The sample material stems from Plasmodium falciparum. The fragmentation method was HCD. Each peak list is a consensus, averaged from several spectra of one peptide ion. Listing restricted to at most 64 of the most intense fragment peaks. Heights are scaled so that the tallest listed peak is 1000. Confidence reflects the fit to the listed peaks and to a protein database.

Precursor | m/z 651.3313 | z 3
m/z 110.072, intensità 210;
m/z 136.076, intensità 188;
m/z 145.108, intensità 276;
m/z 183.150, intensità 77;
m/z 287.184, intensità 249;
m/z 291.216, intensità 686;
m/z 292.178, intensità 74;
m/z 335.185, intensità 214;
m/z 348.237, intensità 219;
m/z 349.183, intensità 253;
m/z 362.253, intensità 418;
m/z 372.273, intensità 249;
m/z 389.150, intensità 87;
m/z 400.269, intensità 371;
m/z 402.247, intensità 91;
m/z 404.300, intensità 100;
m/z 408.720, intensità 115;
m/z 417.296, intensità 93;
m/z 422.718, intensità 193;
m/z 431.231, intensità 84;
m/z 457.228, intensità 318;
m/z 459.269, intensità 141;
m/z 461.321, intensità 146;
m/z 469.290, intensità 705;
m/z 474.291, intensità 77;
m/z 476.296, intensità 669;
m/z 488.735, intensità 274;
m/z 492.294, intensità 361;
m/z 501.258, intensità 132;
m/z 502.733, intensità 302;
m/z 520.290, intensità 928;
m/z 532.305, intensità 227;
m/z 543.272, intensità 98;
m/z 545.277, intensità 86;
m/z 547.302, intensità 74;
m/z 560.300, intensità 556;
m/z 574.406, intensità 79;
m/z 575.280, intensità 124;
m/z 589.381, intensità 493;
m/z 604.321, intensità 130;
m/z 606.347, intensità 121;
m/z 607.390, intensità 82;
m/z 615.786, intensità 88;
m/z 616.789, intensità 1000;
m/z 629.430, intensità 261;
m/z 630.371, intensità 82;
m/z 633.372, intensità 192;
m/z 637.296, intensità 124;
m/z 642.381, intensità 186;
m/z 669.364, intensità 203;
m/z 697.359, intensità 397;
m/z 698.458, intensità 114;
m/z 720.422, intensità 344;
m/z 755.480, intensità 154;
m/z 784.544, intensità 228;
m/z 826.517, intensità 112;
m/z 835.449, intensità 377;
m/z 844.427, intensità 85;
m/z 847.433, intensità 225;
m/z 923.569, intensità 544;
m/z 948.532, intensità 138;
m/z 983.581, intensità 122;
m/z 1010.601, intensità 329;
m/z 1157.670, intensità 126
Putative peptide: [+144.1021]-AALC[+57.0215]HFC[+57.0215]IDMLNAK[+144.1021] (prob. 0.99)
Modifications: an iTRAQ 4-plex tag on the N-terminus, carbamidomethylation on C4, carbamidomethylation on C7 and an iTRAQ 4-plex tag on K14 | Molecular formula: C79[13C]6H138N22[15N]2O22S3 | Explained intensity: 50% | Cleavages seen: 12 of 13 | Residues whose order the peaks leave open: A1-A2
Ions assigned:
m/z 110.072, intensità 210 <Imm-H>;
m/z 136.076, intensità 188 <unknown>;
m/z 145.108, intensità 276 <intact tag>;
m/z 183.150, intensità 77 <unknown>;
m/z 287.184, intensità 249 <b(2)>;
m/z 291.216, intensità 686 <y(1)>;
m/z 292.178, intensità 74 <unknown>;
m/z 335.185, intensità 214 <unknown>;
m/z 348.237, intensità 219 <unknown>;
m/z 349.183, intensità 253 <b(5)(2+)>;
m/z 362.253, intensità 418 <y(2)>;
m/z 372.273, intensità 249 <a(3)>;
m/z 389.150, intensità 87 <C[+57.0215]ID internal>;
m/z 400.269, intensità 371 <b(3)>;
m/z 402.247, intensità 91 <unknown>;
m/z 404.300, intensità 100 <unknown>;
m/z 408.720, intensità 115 <unknown>;
m/z 417.296, intensità 93 <unknown>;
m/z 422.718, intensità 193 <b(6)(2+)>;
m/z 431.231, intensità 84 <unknown>;
m/z 457.228, intensità 318 <unknown>;
m/z 459.269, intensità 141 <y(3)-17>;
m/z 461.321, intensità 146 <unknown>;
m/z 469.290, intensità 705 <unknown>;
m/z 474.291, intensità 77 <unknown>;
m/z 476.296, intensità 669 <y(3)>;
m/z 488.735, intensità 274 <unknown>;
m/z 492.294, intensità 361 <unknown>;
m/z 501.258, intensità 132 <unknown>;
m/z 502.733, intensità 302 <b(7)(2+)>;
m/z 520.290, intensità 928 <unknown>;
m/z 532.305, intensità 227 <a(4)>;
m/z 543.272, intensità 98 <unknown>;
m/z 545.277, intensità 86 <unknown>;
m/z 547.302, intensità 74 <unknown>;
m/z 560.300, intensità 556 <b(4)>;
m/z 574.406, intensità 79 <unknown>;
m/z 575.280, intensità 124 <unknown>;
m/z 589.381, intensità 493 <y(4)>;
m/z 604.321, intensità 130 <unknown>;
m/z 606.347, intensità 121 <unknown>;
m/z 607.390, intensità 82 <unknown>;
m/z 615.786, intensità 88 <unknown>;
m/z 616.789, intensità 1000 <b(9)(2+)>;
m/z 629.430, intensità 261 <unknown>;
m/z 630.371, intensità 82 <unknown>;
m/z 633.372, intensità 192 <unknown>;
m/z 637.296, intensità 124 <unknown>;
m/z 642.381, intensità 186 <unknown>;
m/z 669.364, intensità 203 <a(5)>;
m/z 697.359, intensità 397 <b(5)>;
m/z 698.458, intensità 114 <unknown>;
m/z 720.422, intensità 344 <y(5)>;
m/z 755.480, intensità 154 <unknown>;
m/z 784.544, intensità 228 <unknown>;
m/z 826.517, intensità 112 <unknown>;
m/z 835.449, intensità 377 <y(6)>;
m/z 844.427, intensità 85 <b(6)>;
m/z 847.433, intensità 225 <unknown>;
m/z 923.569, intensità 544 <unknown>;
m/z 948.532, intensità 138 <y(7)>;
m/z 983.581, intensità 122 <unknown>;
m/z 1010.601, intensità 329 <unknown>;
m/z 1157.670, intensità 126 <unknown>